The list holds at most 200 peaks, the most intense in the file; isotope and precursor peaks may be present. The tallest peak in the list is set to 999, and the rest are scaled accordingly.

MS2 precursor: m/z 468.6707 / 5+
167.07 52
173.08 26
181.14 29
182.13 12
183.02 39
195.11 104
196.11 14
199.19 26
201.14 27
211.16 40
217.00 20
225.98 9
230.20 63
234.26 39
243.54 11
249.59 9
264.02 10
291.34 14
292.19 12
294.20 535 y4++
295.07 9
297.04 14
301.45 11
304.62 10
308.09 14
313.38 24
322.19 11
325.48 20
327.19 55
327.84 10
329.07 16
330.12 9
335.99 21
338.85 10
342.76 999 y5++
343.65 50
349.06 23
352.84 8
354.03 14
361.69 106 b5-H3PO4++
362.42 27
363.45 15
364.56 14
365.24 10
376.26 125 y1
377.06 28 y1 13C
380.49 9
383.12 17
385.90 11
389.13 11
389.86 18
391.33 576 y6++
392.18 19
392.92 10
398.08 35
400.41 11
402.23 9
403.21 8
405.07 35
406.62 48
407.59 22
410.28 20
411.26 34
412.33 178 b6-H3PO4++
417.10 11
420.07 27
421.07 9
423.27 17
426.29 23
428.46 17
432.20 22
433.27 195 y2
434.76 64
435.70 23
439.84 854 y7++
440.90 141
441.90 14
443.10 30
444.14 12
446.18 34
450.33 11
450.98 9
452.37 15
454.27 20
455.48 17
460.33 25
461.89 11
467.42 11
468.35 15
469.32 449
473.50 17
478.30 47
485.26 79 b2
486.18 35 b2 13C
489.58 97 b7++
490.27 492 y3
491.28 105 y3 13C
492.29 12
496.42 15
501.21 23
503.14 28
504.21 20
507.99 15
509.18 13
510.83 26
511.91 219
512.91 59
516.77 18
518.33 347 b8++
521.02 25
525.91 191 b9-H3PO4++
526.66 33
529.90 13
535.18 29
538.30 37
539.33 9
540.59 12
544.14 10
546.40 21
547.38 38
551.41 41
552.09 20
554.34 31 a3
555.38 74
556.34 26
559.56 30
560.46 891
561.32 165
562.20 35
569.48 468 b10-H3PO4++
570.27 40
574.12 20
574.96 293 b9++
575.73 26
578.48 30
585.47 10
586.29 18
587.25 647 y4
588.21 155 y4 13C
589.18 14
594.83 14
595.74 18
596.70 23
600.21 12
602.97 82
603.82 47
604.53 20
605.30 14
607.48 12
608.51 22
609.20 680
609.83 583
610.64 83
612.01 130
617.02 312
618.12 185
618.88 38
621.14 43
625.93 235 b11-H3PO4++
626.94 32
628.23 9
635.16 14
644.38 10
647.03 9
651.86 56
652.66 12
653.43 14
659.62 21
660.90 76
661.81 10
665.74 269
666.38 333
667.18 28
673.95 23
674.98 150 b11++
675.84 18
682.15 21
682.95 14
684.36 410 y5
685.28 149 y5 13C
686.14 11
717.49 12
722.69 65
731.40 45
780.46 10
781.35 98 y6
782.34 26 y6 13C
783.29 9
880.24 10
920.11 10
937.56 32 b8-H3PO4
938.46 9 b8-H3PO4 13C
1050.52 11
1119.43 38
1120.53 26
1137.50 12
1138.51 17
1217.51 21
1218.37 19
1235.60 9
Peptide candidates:
  (+229.16)-VRPAS(+79.97)TGGLSLLPPPPGGK(+229.16) (prob. 90%)
  (+229.16)-VRPAST(+79.97)GGLSLLPPPPGGK(+229.16) (prob. 5%)
The site of the modification is ambiguous.
Modifications: a TMT 6/10/11-plex tag on the N-terminus, phosphorylation on S5 and a TMT 6/10/11-plex tag on K19 | Molecular formula: C97[13C]8H178N25[15N]2O30P | Error: -0.4 ppm | Explained intensity: 49% | Bond coverage: 12 of 18 | Protein match: Adaptin ear-binding coat-associated protein 2 (NECAP2, Q9NVZ3) | Position in protein: 177-195 | Taxon: Homo sapiens | Observed mass: 2338.317 Da

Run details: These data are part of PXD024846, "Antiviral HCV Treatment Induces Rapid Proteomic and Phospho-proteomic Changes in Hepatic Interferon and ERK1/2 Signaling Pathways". The origin of the sample is Homo sapiens. The sample: material: liver biopsy; clinical group: chronic hepatitis C virus infection; treatment: before and after direct-acting antiviral therapy mixed in TMT plex. Recorded on Orbitrap Fusion. Expect fragment mass errors of up to 0.5 m/z.